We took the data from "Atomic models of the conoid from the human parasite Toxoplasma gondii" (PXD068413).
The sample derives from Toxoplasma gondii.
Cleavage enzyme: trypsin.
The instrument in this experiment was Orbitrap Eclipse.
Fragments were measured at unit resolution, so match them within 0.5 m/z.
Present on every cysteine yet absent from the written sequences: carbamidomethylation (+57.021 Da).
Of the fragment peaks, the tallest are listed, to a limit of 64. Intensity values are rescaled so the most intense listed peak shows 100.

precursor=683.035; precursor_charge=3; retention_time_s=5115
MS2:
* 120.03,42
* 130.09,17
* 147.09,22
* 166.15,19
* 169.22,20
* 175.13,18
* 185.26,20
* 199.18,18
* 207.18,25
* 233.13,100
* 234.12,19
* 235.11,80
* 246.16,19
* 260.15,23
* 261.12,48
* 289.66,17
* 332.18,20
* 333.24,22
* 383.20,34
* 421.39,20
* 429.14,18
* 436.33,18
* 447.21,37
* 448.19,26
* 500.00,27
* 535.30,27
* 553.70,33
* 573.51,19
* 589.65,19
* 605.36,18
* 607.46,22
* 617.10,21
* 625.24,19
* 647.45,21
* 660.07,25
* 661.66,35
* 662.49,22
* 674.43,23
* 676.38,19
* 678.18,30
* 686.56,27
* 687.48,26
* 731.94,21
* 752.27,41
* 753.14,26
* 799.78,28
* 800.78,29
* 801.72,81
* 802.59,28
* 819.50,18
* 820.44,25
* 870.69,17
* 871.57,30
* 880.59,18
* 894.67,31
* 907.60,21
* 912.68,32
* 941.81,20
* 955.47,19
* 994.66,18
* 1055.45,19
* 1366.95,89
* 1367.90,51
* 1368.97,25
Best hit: M[+15.9949]LADPHPDVNAALLLAEIK (prob. 99%)
Chemical formula: C91H151N23O28S; Calculated mass: 2046.0820 Da; Backbone bonds with an ion: 12 of 18; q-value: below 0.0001; Protein match: Uncharacterized protein (TGME49_284620, S8FB83); Protein's organism: Toxoplasma gondii
Peak labels: y1 +K = 147.09, y2 +I = 260.15, y5 +LAE = 573.51, y6 +L = 686.56, y7 +L = 799.78, y8 +A = 870.69, y13 = 1366.95, y14^2+ +H = 752.27, b2 +M[+15.9949]L = 261.12, b3 +A = 332.18, b4 +D = 447.21, b10^2+ = 553.70, b11^2+ +A = 589.65, b12^2+ +A = 625.24, y1-NH3 = 130.09, a1 = 120.03, a2 = 233.13, y9 or y18-H2O^2+ = 941.81, y13 M+1 = 1367.90